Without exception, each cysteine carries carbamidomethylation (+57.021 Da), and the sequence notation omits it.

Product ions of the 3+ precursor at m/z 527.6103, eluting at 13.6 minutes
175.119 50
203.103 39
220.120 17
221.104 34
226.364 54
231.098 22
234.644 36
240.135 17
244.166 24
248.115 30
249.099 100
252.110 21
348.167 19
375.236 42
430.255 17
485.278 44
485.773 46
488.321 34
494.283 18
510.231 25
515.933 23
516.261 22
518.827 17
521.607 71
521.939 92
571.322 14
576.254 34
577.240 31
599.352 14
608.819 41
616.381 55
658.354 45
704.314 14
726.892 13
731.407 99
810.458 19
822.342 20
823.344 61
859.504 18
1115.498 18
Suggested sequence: QHVNDQKDQLSLR (confidence 0.99)
Modified residues: none
Chemical formula: C65H109N23O23
Error: +1.5 ppm
Share of listed intensity explained: 65%
Bond coverage: 9 of 12
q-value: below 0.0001
Protein: Cingulin (CGN, Q9P2M7)
Location: 1094-1106
Neutral mass: 1579.809 Da
Marked peaks: {"175.119": "y1", "375.236": "y3", "488.321": "y4", "616.381": "y5", "731.407": "y6", "859.504": "y7", "430.255": "y7++", "494.283": "y8++", "608.819": "y10++", "658.354": "y11++", "599.352": "y5-NH3", "485.278": "y8-H2O++", "485.773": "y8-NH3++", "248.115": "b2-H2O", "249.099": "b2-NH3", "348.167": "b3-NH3", "576.254": "b5-H2O", "577.240": "b5-NH3", "704.314": "b6-H2O", "521.607": "precursor-H2O+++", "521.939": "precursor-NH3+++"}

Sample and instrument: Sampled organism(s): Homo sapiens. Experimental condition: strain: MCF7; material: cells; extract: pan-14-3-3 immunoprecipitation. Digestion of the proteins employed trypsin. Acquisition details: instrument Orbitrap Exploris 480, fragmentation HCD.